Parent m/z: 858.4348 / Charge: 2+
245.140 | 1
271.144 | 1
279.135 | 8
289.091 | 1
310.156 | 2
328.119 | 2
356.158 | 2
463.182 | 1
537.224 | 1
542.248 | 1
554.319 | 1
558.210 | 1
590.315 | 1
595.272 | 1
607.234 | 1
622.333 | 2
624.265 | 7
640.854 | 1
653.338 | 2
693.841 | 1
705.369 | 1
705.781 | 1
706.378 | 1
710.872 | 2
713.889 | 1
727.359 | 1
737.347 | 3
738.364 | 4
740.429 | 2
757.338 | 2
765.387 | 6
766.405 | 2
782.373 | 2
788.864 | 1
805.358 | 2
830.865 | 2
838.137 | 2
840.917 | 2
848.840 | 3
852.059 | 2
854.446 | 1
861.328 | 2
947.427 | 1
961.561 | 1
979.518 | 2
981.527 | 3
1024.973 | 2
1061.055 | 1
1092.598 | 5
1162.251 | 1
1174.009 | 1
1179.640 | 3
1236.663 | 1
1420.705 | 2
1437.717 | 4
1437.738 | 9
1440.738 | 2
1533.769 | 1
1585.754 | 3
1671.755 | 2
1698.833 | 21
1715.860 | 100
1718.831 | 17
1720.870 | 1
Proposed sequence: IAESNHIK[hydroxyisobutyryl]LSGSNPY [0.40]
Neutral mass: 1714.855 Da
Peak annotations:
245.140 | 1 n/a
271.144 | 1 n/a
279.135 | 8 y2
289.091 | 1 n/a
310.156 | 2 n/a
328.119 | 2 n/a
356.158 | 2 int. GSNP
463.182 | 1 y4-NH3
537.224 | 1 y5
542.248 | 1 n/a
554.319 | 1 n/a
558.210 | 1 n/a
590.315 | 1 b10(2+)
595.272 | 1 n/a
607.234 | 1 y6-NH3
622.333 | 2 n/a
624.265 | 7 y6
640.854 | 1 n/a
653.338 | 2 b12-H2O(2+)
693.841 | 1 n/a
705.369 | 1 n/a
705.781 | 1 n/a
706.378 | 1 n/a
710.872 | 2 n/a
713.889 | 1 n/a
727.359 | 1 n/a
737.347 | 3 y7
738.364 | 4 n/a
740.429 | 2 n/a
757.338 | 2 n/a
765.387 | 6 b7
766.405 | 2 n/a
782.373 | 2 n/a
788.864 | 1 n/a
805.358 | 2 n/a
830.865 | 2 n/a
838.137 | 2 n/a
840.917 | 2 n/a
848.840 | 3 n/a
852.059 | 2 n/a
854.446 | 1 n/a
861.328 | 2 n/a
947.427 | 1 n/a
961.561 | 1 n/a
979.518 | 2 b8
981.527 | 3 n/a
1024.973 | 2 n/a
1061.055 | 1 n/a
1092.598 | 5 b9
1162.251 | 1 n/a
1174.009 | 1 n/a
1179.640 | 3 b10
1236.663 | 1 b11
1420.705 | 2 b13-NH3
1437.717 | 4 n/a
1437.738 | 9 b13
1440.738 | 2 n/a
1533.769 | 1 n/a
1585.754 | 3 y14-NH3
1671.755 | 2 n/a
1698.833 | 21 n/a
1715.860 | 100 precursor
1718.831 | 17 n/a
1720.870 | 1 n/a

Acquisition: Source organism: Mus musculus. The proteins underwent trypsin digestion. Run on timsTOF Pro. Fragment m/z values are singly charged equivalents where a charge could be assigned, and as recorded otherwise.